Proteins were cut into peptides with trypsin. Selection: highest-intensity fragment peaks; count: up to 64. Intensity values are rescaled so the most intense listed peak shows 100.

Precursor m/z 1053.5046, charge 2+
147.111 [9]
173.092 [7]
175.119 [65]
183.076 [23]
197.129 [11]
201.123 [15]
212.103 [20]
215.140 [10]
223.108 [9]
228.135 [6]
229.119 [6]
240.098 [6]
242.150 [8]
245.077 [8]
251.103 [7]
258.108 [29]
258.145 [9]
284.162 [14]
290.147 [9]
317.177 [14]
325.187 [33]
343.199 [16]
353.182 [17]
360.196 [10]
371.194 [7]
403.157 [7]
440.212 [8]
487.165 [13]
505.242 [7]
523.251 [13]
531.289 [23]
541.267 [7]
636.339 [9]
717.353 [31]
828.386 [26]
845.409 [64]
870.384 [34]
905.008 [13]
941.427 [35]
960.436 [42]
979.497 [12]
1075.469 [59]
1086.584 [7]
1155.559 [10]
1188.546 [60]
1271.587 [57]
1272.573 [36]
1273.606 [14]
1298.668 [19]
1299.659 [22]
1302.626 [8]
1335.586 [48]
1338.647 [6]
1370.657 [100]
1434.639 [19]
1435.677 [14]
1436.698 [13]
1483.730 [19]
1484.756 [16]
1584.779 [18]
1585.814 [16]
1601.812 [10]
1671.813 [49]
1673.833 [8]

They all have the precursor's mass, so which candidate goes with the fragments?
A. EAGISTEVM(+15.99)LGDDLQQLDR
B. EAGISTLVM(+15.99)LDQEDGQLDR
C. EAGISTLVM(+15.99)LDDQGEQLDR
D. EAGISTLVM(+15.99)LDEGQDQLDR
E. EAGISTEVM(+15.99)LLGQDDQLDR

Which one? C, EAGISTLVM(+15.99)LDDQGEQLDR. Matched fragment ions of the b and y series: 5 for A, 10 for B, 12 for C, 10 for D and 5 for E.

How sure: 0.99
Labelled peaks: 173.092 [a2] | 175.119 [y1] | 183.076 [b2-H2O] | 197.129 [int. TL-H2O] | 201.123 [int. IS] | 215.140 [int. TL] | 229.119 [int. LD] | 240.098 [b3-H2O] | 242.150 [int. QL] | 258.108 [b3] | 258.145 [int. GIS] | 290.147 [y2] | 343.199 [a4] | 353.182 [b4-H2O] | 360.196 [int. LVM(+15.99)] | 371.194 [b4] | 440.212 [b5-H2O] | 531.289 [y4] | 541.267 [b6-H2O] | 717.353 [y6] | 828.386 [y7-NH3] | 845.409 [y7] | 960.436 [y8] | 1075.469 [y9] | 1188.546 [y10] | 1271.587 [y11-CH4SO] | 1335.586 [y11] | 1370.657 [y12-CH4SO] | 1434.639 [y12] | 1483.730 [y13-CH4SO] | 1584.779 [y14-CH4SO] | 1671.813 [y15-CH4SO]